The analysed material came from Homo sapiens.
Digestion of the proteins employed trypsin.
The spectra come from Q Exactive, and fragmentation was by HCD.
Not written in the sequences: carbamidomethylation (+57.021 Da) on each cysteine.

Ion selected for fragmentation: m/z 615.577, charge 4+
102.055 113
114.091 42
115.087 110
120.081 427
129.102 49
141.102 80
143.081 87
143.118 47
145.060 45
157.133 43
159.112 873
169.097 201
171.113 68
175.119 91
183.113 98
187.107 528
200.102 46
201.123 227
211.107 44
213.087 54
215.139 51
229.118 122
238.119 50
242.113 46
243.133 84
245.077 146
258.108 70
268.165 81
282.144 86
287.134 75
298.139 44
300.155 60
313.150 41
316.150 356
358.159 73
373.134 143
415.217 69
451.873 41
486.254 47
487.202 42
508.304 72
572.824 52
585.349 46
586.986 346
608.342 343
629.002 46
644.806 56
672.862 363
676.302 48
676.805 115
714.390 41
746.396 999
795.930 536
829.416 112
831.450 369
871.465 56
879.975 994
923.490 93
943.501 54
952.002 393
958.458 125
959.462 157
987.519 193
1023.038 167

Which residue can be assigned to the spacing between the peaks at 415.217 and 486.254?
For a gap of 71.037, the match is alanine (A), with residue mass 71.037.

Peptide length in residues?
Residues: 24.

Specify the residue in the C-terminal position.
Residue: arginine (R).

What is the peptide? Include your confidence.
SVEVAAGSPAVFEAETERAGVKVR, almost certain

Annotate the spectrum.
  102.055 Imm-E
  115.087 int(AA-CO)
  120.081 Imm-F
  143.081 int(AA)
  143.118 int(VA-CO)
  145.060 int(GS)
  159.112 a(2)
  169.097 b(2)-H2O
  171.113 int(VA)
  175.119 y(1)
  187.107 b(2)
  200.102 int(AAG)
  201.123 int(VE-CO)
  211.107 int(VE-H2O)
  229.118 int(VE)
  242.113 int(GSP)
  268.165 int(PAV)
  282.144 int(EVA-H2O)
  287.134 int(AAGS)
  298.139 b(3)-H2O
  300.155 int(EVA)
  313.150 int(AGSP)
  316.150 b(3)
  415.217 b(4)
  486.254 b(5)
  508.304 y(9)++
  572.824 y(10)++
  586.986 y(16)+++
  608.342 y(11)++
  672.862 y(12)++
  746.396 y(13)++
  795.930 y(14)++
  831.450 y(15)++
  871.465 y(16)-NH3++
  879.975 y(16)++
  923.490 y(17)++
  952.002 y(18)++
  987.519 y(19)++
  1023.038 y(20)++

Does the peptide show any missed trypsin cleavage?
The chain stayed uncut after R18 and K22, which makes 2.